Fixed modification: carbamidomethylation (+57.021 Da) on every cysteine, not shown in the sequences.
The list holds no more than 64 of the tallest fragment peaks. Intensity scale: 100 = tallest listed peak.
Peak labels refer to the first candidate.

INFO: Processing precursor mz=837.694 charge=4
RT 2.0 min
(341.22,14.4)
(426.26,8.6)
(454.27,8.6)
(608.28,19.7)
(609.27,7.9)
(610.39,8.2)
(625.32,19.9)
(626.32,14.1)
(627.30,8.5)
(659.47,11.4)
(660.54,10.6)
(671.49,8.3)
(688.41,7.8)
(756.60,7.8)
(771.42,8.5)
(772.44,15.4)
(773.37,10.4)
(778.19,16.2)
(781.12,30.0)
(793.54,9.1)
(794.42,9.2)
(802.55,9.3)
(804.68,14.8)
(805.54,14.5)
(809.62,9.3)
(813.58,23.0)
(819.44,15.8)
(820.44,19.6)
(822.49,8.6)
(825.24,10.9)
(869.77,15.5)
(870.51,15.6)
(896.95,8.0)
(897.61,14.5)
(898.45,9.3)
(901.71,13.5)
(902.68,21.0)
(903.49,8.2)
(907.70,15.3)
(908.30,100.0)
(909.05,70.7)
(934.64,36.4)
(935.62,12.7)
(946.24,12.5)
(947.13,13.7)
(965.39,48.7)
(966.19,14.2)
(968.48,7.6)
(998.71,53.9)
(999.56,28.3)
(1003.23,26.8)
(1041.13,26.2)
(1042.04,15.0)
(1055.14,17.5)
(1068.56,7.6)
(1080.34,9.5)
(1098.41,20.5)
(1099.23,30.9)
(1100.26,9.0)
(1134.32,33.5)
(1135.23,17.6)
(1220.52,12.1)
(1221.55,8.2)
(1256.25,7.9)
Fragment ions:
813.58 y(14)++
934.64 y(16)++ +EL
998.71 y(17)++ +E
1099.23 y(19)++ +SI
1134.32 y(20)++ +A
1256.25 y(22)++ +NE
965.39 y(26)+++
341.22 b(3) +IIN
454.27 b(4) +I
625.32 b(6) +GN
1080.34 b(10)
897.61 b(17)++
608.28 b(6)-NH3
819.44 b(8)-H2O
820.44 b(8)-NH3
1220.52 b(12)-H2O
609.27 b(6)-NH3 isotope
1221.55 b(12)-H2O isotope
Proposed sequence: IINIGNPDNEASIEELATLLLDSFDKHPLR
Est. probability: 0.90
Calculated monoisotopic mass: 3346.7409 Da
Residues the ladder does not order: I1-N3, G5-N6, P7-D8, N9-E10, S12-I13, E15-L16, T18-R30

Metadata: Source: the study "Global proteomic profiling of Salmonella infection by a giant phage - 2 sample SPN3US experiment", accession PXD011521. Proteins were proteolysed with trypsin. What were the spectra measured on? LTQ Orbitrap Velos. Fragment masses are of low resolution, good to about 0.5 m/z.